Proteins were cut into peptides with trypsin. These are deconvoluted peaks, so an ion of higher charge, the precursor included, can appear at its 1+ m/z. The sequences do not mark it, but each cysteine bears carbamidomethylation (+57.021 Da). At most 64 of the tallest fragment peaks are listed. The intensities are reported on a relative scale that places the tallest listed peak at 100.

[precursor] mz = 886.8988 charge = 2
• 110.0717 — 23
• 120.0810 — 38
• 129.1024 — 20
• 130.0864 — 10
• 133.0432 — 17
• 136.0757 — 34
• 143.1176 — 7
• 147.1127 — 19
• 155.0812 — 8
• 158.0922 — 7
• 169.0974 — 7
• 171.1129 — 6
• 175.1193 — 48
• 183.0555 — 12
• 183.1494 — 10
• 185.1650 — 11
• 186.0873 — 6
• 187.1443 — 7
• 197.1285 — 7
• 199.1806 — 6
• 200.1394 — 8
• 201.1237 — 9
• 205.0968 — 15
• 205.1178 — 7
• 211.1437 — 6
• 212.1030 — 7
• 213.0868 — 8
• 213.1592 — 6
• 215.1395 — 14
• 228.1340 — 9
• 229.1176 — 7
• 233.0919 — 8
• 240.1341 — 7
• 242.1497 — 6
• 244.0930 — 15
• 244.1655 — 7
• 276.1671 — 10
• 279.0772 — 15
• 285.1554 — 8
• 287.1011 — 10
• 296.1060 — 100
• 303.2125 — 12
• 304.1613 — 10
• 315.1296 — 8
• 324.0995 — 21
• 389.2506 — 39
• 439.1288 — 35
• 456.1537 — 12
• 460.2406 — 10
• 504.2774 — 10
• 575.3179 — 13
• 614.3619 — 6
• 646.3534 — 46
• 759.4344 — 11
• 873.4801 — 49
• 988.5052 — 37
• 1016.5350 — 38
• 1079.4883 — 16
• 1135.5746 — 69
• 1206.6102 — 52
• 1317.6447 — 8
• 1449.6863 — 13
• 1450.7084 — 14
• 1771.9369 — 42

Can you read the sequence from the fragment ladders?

The precursor is at m/z 886.8988, its charge is 2+, and its neutral mass is 1771.783 Da.

y ladder, read from the C-terminal end, beginning with water plus a proton (19.018):
y1 175.1193: +156.1015 = R
y2 276.1671: +101.0478 = T
y3 389.2506: +113.0835 = L/I
y4 504.2774: +115.0268 = D
y5 575.3179: +71.0405 = A
y6 646.3534: +71.0355 = A
y7 759.4344: +113.0810 = L/I
y8 873.4801: +114.0457 = N
y9 988.5052: +115.0251 = D
y10 1135.5746: +147.0694 = F
y11 1206.6102: +71.0356 = A
y13 1449.6863: +243.0761 = possibly D + Q, or E + N
What remains between the final y ion and the whole peptide (MH+)? 323.10 = possibly C(+57.02) + Y

b-ion series, N-terminus onward, starting at 1.007 (a proton):
b2 324.0995: +323.0922 = possibly C(+57.02) + Y
b3 439.1288: +115.0293 = D

Given the precursor mass, the b ion at 439.1288 and the y ion at 1206.6102 break bonds that are 128.06 apart: Q

Together the steps give <gap 323.0922>DQAFDNLAADLTR, with each open stretch written as its mass. L is written for L/I.

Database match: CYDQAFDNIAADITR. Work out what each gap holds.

323.0922 = C[+57.0215]Y (calculated 323.094)
The whole peptide comes to 1771.784 Da, against 1771.783 measured.

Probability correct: 0.99
Peak assignments:
296.1060 a2+
1135.5746 y10+
1206.6102 y11+
873.4801 y8+
175.1193 y1+
646.3534 y6+
389.2506 y3+
120.0810 imm(F)
988.5052 y9+
439.1288 b3+
136.0757 imm(Y)
324.0995 b2+
133.0432 a1+
244.0930 internal DQ
215.1395 internal IT
1449.6863 y13+
575.3179 y5+
759.4344 y7+
504.2774 y4+
276.1671 y2+
201.1237 internal DI-CO
228.1340 internal NI
1317.6447 y12-NH3+
200.1394 internal NI-CO
315.1296 internal DQA
158.0922 y1-NH3+
197.1285 internal IT-H2O
229.1176 internal DI
187.1443 internal IT-CO